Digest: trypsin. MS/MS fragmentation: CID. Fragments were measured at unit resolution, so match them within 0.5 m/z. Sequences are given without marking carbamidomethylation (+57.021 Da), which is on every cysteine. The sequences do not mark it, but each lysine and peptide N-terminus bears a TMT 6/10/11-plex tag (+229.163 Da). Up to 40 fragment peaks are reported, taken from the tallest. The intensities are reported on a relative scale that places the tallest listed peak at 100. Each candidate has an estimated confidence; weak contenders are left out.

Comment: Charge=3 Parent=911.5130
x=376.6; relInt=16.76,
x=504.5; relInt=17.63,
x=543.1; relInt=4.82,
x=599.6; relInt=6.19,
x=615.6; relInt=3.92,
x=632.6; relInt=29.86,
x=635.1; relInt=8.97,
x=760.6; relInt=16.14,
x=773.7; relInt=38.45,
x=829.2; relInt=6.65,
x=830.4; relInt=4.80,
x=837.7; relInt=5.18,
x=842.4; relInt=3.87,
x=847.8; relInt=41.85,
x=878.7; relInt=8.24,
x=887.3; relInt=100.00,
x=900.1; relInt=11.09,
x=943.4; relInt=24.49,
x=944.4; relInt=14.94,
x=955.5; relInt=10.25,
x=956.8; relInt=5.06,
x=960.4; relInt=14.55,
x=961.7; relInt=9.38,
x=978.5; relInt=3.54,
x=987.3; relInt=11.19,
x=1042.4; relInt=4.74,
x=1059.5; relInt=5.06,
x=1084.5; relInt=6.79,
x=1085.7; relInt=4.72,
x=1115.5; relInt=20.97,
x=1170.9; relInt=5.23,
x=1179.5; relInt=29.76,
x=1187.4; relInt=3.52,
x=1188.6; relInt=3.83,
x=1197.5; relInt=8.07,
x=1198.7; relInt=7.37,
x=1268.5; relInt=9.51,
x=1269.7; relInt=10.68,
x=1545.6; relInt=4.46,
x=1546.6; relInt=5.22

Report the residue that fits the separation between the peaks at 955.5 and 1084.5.
The step is 129.0; glutamate (E) has residue mass 129.0 and matches it.

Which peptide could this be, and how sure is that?
EIEQLIELANYQVLSQQQK
Chance of being right: 99%

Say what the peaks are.
376.6: y1, 504.5: y2, 599.6: b8(2+), 632.6: y3, 635.1: b9(2+), 760.6: y4, 773.7: b11(2+), 837.7: b12(2+), 842.4: b5, 847.8: y5, 887.3: b13(2+), 943.4: b14(2+) or y6-17, 955.5: b6, 960.4: y6, 987.3: b15(2+), 1059.5: y7, 1084.5: b7, 1115.5: b17(2+), 1179.5: b18(2+) or b8-18, 1197.5: b8, 1268.5: b9, 1545.6: b11, 1546.6: b11 M+1

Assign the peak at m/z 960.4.
It is y6 at m/z 960.4: the last 6 residues (LSQQQK), charge 1+.

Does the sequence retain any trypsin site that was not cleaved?
It has none.

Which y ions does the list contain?
y1, y2, y3, y4, y5, y6 and y7.